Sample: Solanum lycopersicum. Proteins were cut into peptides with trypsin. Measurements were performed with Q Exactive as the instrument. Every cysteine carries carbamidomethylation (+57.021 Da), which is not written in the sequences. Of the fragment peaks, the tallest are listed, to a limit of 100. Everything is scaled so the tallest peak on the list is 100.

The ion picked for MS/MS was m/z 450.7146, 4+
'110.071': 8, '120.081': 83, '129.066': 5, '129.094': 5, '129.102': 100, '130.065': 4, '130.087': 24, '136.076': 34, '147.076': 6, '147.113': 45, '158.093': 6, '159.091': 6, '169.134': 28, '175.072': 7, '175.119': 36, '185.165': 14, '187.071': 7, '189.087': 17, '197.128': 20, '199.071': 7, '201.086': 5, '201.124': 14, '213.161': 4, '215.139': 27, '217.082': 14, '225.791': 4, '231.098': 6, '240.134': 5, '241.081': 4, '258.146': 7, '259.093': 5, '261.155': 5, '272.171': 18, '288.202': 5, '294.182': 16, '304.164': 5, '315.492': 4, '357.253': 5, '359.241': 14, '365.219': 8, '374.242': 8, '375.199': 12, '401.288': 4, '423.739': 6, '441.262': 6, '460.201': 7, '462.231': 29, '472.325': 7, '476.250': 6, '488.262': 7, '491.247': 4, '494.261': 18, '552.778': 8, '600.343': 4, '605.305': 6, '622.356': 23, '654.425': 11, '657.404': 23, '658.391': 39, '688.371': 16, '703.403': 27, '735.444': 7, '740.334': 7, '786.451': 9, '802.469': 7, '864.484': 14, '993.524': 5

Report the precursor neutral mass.
The value is 1798.829 Da, the product of (m/z − 1.00728) and 4.

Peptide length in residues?
Peptide length = 15 residues.

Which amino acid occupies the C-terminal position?
It is lysine (K).

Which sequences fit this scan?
{"MKDTDSEEELKEAFK": 0.99}

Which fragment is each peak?
120.081 is immonium F | 129.102 is y1-H2O+ | 130.087 is y1-NH3+ | 147.113 is y1+ | 294.182 is y2+ | 365.219 is y3+ | 423.739 is y7-H2O++ | 476.250 is y4-H2O+ | 488.262 is y8-H2O++ | 494.261 is y4+ | 552.778 is y9-H2O++ | 605.305 is y10++ | 622.356 is y5+ | 735.444 is y6+ | 864.484 is y7+ | 993.524 is y8+

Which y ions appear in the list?
y1, y2, y3, y4, y5, y6, y7, y8 and y10.

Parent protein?
Calmodulin (CALM1, P27161), residues 77 to 91.

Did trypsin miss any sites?
Cleavage was missed after K2 and K11, for a total of 2.

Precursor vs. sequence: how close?
Compared with the calculated m/z (450.7147), the error amounts to -0.1 ppm.